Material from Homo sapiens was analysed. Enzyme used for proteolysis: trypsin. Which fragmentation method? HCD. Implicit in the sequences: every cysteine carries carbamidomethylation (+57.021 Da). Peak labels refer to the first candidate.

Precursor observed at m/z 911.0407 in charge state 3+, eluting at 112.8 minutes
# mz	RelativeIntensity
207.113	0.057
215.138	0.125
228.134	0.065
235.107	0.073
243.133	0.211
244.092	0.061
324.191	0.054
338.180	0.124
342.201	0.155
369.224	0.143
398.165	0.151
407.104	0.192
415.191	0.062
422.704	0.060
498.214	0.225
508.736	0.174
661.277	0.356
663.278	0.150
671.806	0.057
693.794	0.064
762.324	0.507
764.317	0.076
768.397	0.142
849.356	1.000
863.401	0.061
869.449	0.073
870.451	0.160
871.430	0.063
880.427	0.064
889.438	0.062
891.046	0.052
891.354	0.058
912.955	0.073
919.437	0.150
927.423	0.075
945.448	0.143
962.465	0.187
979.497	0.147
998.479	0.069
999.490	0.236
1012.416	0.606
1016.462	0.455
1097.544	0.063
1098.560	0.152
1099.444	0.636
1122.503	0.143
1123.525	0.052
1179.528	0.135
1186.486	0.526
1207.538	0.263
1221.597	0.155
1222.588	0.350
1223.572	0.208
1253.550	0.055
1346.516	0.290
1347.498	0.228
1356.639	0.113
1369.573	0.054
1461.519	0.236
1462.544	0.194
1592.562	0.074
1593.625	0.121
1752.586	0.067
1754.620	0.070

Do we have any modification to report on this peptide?
Yes, namely carbamylation on the N-terminus.

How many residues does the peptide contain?
It has 21 residues.

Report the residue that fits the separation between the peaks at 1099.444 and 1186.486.
Gap 87.042: serine (S), residue mass 87.032.

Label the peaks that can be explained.
338.180,y2 +YR
498.214,y3 +C
661.277,y4 +Y
762.324,y5 +T
849.356,y6 +S
1012.416,y7 +Y
1099.444,y8 +S
1186.486,y9 +S
1346.516,y10 +C
1461.519,y11 +D
1592.562,y12 +M
1752.586,y13 +C
415.191,b3 +[Carbamyl]-QDK
880.427,b7
979.497,b8 +V
398.165,b3-NH3
863.401,b7-NH3
962.465,b8-NH3
1122.503,b9-NH3
1253.550,b10-NH3
764.317,b12-H2O(2+)
228.134,int. VQ
407.104,int. CMD

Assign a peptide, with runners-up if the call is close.
[Carbamyl]-QDKVQHTVCMDCSSYSTYCYR
Match confidence: fairly confident
Also possible: QDK[Carbamyl]VQHTVCMDCSSYSTYCYR - doubtful